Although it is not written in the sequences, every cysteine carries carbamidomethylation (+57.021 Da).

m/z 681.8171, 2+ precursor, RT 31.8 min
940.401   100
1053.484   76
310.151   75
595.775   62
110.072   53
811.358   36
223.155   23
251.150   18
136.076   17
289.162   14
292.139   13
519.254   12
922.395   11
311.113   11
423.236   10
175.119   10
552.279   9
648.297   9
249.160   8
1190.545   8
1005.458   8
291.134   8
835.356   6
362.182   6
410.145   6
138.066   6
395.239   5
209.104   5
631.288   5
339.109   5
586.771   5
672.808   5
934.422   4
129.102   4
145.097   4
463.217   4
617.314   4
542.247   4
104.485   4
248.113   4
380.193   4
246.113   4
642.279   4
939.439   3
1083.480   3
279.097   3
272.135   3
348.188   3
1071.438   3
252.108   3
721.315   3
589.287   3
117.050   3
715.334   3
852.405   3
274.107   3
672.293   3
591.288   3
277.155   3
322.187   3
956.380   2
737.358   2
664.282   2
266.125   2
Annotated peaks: 175.119 [y1 +R]; 289.162 [y2 +N]; 519.254 [y4 +TE]; 648.297 [y5 +E]; 811.358 [y6 +Y]; 940.401 [y7 +E]; 1053.484 [y8 +I]; 1190.545 [y9 +H]; 595.775 [y9^2]; 631.288 [y10^2 +A]; 310.151 [b3 +TAH]; 423.236 [b4 +I]; 552.279 [b5 +E]; 715.334 [b6 +Y]; 272.135 [y2-NH3]; 922.395 [y7-H2O]; 586.771 [y9-H2O^2]; 292.139 [b3-H2O]; 145.097 [a2]; 395.239 [a4]; 672.808 [p-H2O^2]; 209.104 [internal-AH]; 223.155 [internal-HI-CO]; 251.150 [internal-HI]; 322.187 [internal-AHI]; 362.182 [internal-HIE-H2O]; 380.193 [internal-HIE]; 110.072 [immonium H]; 136.076 [immonium Y]
Matches: {"TAHIEYETENR": "very high, 99%"}
Mods: none
Elemental formula: C57H87N17O22
Theoretical neutral mass: 1361.6212 Da
Error: -1.1 ppm
Bond coverage: 9 of 10
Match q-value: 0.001
Protein: Elongation factor Tu (tuf, D8DU25)
Protein positions: 67-77
Protein's organism: Segatella baroniae
Order not fixed by the main ion series: T8-E9

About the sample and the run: organism=Segatella baroniae B14. Prevotella bryantii B14 was grown anaerobically with or without monensin (ethanol vehicle control) and sampled over 72 h for label-free proteomics. The design compares monensin-treated and control cultures across time points, with triplicate cultures. Protein extraction, SDS-PAGE, in-gel tryptic digest, STAGE tips; nano-LC (C18, 110 min gradient) on Q Exactive HF-X, label-free quantification with MaxQuant. Experimental condition: strain: B14; material: cells; medium: M2-B. Proteins were digested with trypsin. The experiment used HCD for fragmentation.